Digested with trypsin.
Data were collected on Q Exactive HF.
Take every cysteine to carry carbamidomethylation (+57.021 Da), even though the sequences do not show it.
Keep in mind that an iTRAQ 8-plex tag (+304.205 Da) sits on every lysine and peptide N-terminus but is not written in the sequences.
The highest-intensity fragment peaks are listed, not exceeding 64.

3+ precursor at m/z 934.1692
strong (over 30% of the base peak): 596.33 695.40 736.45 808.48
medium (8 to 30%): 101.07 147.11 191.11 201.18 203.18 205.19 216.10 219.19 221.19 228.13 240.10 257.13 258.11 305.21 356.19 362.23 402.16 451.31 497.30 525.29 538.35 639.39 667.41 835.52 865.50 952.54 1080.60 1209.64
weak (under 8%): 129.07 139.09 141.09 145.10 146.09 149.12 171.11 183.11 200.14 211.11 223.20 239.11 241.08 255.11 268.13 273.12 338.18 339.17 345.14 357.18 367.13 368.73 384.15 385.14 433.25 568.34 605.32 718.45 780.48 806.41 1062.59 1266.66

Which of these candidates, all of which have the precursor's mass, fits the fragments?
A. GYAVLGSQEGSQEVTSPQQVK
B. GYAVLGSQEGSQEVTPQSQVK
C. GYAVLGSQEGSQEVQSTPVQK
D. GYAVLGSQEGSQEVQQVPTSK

Final answer: D, GYAVLGSQEGSQEVQQVPTSK.

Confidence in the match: 99%
Peak labels: imm. Q at 101.07, internal AV at 171.11, internal VQ-CO at 200.14, internal SQ at 216.10, internal VQ at 228.13, internal QE-H2O at 240.10, internal GSQ-H2O at 255.11, internal QQ at 257.13, internal QE at 258.11, internal GSQ at 273.12, whole tag at 305.21, internal SQE at 345.14, b1 at 362.23, y4++ at 368.73, internal GSQE at 402.16, y1 at 451.31, a2 at 497.30, b2 at 525.29, y2 at 538.35, a3 at 568.34, b3 at 596.33, y3 at 639.39, a4 at 667.41, b4 at 695.40, y4-H2O at 718.45, y4 at 736.45, a5 at 780.48, b5 at 808.48, y5 at 835.52, b6 at 865.50, b7 at 952.54, b8-H2O at 1062.59, b8 at 1080.60, b9 at 1209.64, b10 at 1266.66